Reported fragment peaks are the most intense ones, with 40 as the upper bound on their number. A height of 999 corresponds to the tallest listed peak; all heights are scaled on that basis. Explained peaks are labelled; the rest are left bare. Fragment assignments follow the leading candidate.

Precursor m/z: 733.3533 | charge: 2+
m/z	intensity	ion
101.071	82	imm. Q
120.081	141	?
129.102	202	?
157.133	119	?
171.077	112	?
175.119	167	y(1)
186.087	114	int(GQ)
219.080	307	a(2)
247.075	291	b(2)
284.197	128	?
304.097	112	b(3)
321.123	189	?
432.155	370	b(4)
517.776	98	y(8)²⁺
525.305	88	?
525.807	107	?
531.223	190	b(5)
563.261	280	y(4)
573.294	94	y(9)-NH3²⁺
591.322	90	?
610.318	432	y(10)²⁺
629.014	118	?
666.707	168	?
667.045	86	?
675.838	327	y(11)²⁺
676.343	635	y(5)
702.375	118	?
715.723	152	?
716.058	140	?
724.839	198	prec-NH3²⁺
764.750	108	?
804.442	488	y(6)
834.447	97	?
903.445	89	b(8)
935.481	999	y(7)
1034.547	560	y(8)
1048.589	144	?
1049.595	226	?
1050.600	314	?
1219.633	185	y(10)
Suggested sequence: DMGQVMKLMQER
Assignment confidence: near certain
Molecular formula: C59H104N18O19S3 | Calculated monoisotopic mass: 1464.6887 Da | Precursor mass error: +2.3 ppm | Bond coverage: 9 of 11 | Taxon: Akkermansia muciniphila | Observed mass: 1464.692 Da | Order not fixed by the main ion series: M9-E11

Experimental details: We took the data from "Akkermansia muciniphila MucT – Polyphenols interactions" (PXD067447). Source organism: Akkermansia muciniphila ATCC BAA-835. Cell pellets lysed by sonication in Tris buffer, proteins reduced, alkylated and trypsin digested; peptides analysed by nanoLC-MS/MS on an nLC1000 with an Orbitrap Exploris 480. Experimental condition: strain: MucT (ATCC BAA-835); material: cells; medium: basal medium; treatment: vehicle control; time: 21 h. Protein digestion was performed with trypsin. For these measurements the instrument was Orbitrap Exploris 480 and fragmentation was done by HCD.